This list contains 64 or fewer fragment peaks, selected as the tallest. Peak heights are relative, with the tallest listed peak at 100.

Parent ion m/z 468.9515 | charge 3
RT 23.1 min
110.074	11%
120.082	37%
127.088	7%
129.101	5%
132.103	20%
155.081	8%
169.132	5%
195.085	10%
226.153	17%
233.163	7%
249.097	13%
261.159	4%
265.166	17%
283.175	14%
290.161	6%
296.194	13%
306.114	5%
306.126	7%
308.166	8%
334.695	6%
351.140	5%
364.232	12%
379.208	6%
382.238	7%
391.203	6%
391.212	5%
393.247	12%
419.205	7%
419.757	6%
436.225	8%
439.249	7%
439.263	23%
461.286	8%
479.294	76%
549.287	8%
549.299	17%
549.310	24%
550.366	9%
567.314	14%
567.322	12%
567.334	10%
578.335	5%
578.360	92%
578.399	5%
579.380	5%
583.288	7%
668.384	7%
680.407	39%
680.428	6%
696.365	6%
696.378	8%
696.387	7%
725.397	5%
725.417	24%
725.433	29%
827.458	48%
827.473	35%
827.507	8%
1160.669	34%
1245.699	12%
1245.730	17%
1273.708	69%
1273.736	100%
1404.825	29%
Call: GPKPVVFLQHGLL
Confidence: near certain, 99%
Monoisotopic mass: 1403.8289 Da
Precursor mass error: +2.7 ppm
Share of listed intensity explained: 60%
Backbone bonds with an ion: 9 of 12
Source protein: Lysosomal acid lipase/cholesteryl ester hydrolase (LIPA, P38571)
Residues: 77-89
Protein's organism: Homo sapiens
Observed mass: 1403.833 Da
Peaks accounted for: 132.103 -> y1, 439.263 -> y4, 567.322 -> y5, 680.407 -> y6, 827.473 -> y7, 155.081 -> b2, 283.175 -> b3, 479.294 -> b5, 578.360 -> b6, 725.433 -> b7, 419.757 -> b8++, 1160.669 -> b11, 1273.736 -> b12, 265.166 -> b3-H2O, 461.286 -> b5-H2O, 127.088 -> a2, 550.366 -> a6, 1404.825 -> parent, 195.085 -> int. HG, 226.153 -> int. PK, 233.163 -> int. FL-CO, 261.159 -> int. FL, 296.194 -> int. PVV, 379.208 -> int. LQH, 436.225 -> int. LQHG, 120.082 -> Imm-F

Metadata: In terms of species, the sample is from Homo sapiens. Experimental condition: run type: fraction series; strain: IHW09061; material: HLA-homozygous B lymphoblastoid cells; medium: RPMI with 15% fetal bovine serum and sodium pyruvate; extract: HLA-DQ-bound peptides (SPVL3 antibody affinity eluate); fraction: RP-HPLC fraction 24. Was there a digestion step? No, the peptides were measured without protease treatment. Mass spectrometer: TripleTOF 5600.